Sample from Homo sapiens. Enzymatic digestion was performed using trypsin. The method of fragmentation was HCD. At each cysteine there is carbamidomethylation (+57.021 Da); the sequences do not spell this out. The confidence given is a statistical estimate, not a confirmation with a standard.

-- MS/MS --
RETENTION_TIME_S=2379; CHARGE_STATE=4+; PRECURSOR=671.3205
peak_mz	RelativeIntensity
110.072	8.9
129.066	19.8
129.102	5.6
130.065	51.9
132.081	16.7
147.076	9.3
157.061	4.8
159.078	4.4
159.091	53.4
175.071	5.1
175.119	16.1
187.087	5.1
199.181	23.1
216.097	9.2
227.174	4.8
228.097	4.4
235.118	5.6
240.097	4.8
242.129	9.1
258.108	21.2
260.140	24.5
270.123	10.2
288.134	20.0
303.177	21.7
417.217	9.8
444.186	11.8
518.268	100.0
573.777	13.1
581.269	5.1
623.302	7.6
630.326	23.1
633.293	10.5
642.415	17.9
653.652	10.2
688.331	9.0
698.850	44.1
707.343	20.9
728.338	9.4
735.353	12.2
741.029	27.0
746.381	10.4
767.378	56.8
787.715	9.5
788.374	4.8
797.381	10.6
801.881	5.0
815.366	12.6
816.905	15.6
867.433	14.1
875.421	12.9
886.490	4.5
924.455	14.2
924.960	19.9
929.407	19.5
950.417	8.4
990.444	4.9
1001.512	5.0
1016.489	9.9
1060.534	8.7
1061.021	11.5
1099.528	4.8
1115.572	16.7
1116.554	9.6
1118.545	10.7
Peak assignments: 175.12 y_1, 417.22 y_4, 518.27 y_5, 633.29 y_6, 746.38 y_7, 875.42 y_8, 990.44 y_9, 573.78 y_10^2, 630.33 y_11^2, 698.85 y_12^2, 767.38 y_13^2, 816.91 y_14^2, 867.43 y_15^2, 924.46 y_16^2, 688.33 y_18^3, 707.34 y_19^3, 741.03 y_20^3, 175.07 b_2, 157.06 b_2-18, 258.11 b_3-18, 444.19 b_4-18, 1016.49 b_18-18^2, 147.08 a_2, 129.07 int. GA, 159.08 int. TG, 216.10 int. SQ, 260.14 int. TW-28, 270.12 int. TW-18, 288.13 int. TW, 110.07 immonium H, 159.09 immonium W, 924.96 y_16^2 isotope
Hits:
1. SSTWTGSQNTVHHIRDEIDTGANR (prob. 99%)
Chemical formula: C110H172N38O41; Monoisotopic mass: 2681.2542 Da; Precursor error: -0.5 ppm; Cleavages seen: 18 of 23; Taxon: Homo sapiens